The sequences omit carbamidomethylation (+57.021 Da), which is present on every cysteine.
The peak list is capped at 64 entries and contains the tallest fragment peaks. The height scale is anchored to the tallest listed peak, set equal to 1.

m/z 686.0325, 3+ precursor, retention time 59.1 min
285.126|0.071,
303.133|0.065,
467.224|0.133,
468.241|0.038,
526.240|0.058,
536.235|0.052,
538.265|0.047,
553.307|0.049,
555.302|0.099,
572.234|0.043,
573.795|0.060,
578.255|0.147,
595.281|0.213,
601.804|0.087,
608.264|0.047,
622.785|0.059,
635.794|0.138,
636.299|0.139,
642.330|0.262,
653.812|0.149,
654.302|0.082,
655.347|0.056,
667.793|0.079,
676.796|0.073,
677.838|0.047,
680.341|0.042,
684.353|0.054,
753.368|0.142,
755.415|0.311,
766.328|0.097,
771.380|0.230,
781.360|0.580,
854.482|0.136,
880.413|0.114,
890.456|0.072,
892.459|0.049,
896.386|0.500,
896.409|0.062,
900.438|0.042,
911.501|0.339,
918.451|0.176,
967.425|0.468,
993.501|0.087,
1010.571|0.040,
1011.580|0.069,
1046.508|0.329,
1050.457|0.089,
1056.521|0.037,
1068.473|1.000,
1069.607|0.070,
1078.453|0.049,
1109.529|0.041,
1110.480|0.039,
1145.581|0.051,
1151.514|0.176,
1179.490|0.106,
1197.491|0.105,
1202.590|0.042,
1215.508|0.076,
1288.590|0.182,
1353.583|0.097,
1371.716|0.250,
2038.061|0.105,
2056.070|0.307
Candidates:
  RPLEGMSFQVGVLSHSGVR	99%
Modified residues: none
Mass error: +3.5 ppm
Matched intensity: 31%
Ions assigned:
  538.27 y5-NH3
  553.31 b5
  555.30 y5
  601.80 b11 2+
  642.33 y6
  684.35 b6
  753.37 b7-H2O
  755.42 y7
  771.38 b7
  854.48 y8
  890.46 a8
  900.44 b8-H2O
  911.50 y9
  918.45 b8
  1010.57 y10
  1046.51 b9
  1145.58 b10
  1202.59 b11
  2056.07 precursor

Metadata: Enzyme: trypsin. Source instrument: timsTOF Pro.